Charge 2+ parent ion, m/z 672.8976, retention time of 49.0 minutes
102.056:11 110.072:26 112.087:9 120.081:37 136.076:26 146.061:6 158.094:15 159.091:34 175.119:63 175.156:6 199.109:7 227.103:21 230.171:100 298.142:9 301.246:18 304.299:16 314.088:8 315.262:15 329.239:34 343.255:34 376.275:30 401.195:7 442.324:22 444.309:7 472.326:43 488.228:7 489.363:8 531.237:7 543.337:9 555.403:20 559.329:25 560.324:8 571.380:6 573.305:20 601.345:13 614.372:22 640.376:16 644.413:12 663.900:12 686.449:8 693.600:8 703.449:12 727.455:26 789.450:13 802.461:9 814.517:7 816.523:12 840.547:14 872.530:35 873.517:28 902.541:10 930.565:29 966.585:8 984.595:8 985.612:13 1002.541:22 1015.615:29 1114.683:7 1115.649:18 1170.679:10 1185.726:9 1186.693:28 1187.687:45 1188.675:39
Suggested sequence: [+229.1629]-LEAAILSGWR (very high, 99%)
Modifications: a TMT 6/10/11-plex tag on the N-terminus
Chemical formula: C59[13C]4H102N15[15N]O16
Calculated monoisotopic mass: 1343.7764 Da
Matched intensity: 36%
Cleavages seen: 7 of 9
Protein match: F-box only protein 4 (Fbxo4, A6KGC3)
Position in protein: 67-76
Taxon: Rattus norvegicus
Measured neutral mass: 1343.781 Da
Order not fixed by the main ion series: E2-A3, S7-G8
Labelled peaks: 175.119: y(1), 802.461: y(7), 1002.541: y(9), 343.255: b(1), 543.337: b(3), 614.372: b(4), 727.455: b(5), 840.547: b(6), 984.595: b(8), 1170.679: b(9), 158.094: y(1)-NH3, 401.195: y(3)-NH3, 488.228: y(4)-NH3, 966.585: b(8)-H2O, 315.262: a(1), 444.309: a(2), 663.900: parent-H2O 2+, 102.056: imm(E), 112.087: imm(R-NH3), 159.091: imm(W), 230.171: tag ion
Likely interfering peptide: [+229.1629]-VLITTDLLAR, 2+, precursor 672.43. Ions: 442.324: b(2), 472.326: y(4), 789.450: y(7), 872.530: b(6), 985.612: b(7), 1015.615: y(9)

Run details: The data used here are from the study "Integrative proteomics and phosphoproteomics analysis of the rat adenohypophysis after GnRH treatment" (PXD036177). The sample originates from Rattus norvegicus. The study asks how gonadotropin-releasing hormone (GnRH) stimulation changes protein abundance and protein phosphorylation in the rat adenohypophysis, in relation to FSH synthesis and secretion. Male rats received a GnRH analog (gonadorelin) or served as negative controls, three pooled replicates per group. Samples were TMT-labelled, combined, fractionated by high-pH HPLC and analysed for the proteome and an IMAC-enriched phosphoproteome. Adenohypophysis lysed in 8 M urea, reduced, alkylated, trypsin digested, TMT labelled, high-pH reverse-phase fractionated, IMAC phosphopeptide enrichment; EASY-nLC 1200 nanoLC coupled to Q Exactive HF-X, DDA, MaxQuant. Sample details: material: adenohypophysis; multiplexed conditions: negative control and GnRH (gonadorelin) treated. The protease used was trypsin. Precursors were fragmented using HCD.